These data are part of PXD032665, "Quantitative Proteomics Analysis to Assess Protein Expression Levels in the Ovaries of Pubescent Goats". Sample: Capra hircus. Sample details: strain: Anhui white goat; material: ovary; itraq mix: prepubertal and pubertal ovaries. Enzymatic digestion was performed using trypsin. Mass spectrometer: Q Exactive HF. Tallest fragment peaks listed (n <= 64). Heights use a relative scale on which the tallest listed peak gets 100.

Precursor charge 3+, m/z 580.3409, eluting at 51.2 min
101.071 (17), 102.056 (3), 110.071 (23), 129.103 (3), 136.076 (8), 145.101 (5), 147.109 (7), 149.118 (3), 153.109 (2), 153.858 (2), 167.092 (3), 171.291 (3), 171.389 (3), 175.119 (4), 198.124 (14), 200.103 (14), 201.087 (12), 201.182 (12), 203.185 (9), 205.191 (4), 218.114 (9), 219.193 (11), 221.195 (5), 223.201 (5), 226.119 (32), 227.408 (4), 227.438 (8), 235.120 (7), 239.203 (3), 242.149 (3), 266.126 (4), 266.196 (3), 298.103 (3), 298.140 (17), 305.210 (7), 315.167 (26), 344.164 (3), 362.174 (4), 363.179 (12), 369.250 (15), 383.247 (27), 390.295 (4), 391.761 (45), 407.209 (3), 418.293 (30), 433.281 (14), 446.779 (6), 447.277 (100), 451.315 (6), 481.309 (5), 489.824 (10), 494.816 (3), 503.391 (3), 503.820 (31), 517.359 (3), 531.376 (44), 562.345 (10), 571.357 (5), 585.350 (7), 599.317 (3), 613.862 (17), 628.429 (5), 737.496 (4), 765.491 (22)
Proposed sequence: [iTRAQ8plex]-LLPHQLYGVVPQA, 0.99
Modified residues: an iTRAQ 8-plex tag on the N-terminus
Matched intensity: 66%
Bonds covered: 10 of 12
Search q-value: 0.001
What each peak is: [(218.114, "y2"), (315.167, "y3"), (418.293, "b1"), (531.376, "b2"), (628.429, "b3"), (765.491, "b4"), (383.247, "b4++"), (447.277, "b5++"), (503.820, "b6++"), (585.350, "b7++"), (613.862, "b8++"), (200.103, "y2-H2O"), (201.087, "y2-NH3"), (298.140, "y3-NH3"), (494.816, "b6-H2O++"), (390.295, "a1"), (503.391, "a2"), (737.496, "a4"), (198.124, "int PQ-CO"), (226.119, "int PQ"), (235.120, "int PH"), (242.149, "int QL"), (266.126, "int HQ"), (101.071, "Imm-Q"), (110.071, "Imm-H"), (136.076, "Imm-Y"), (305.210, "whole tag")]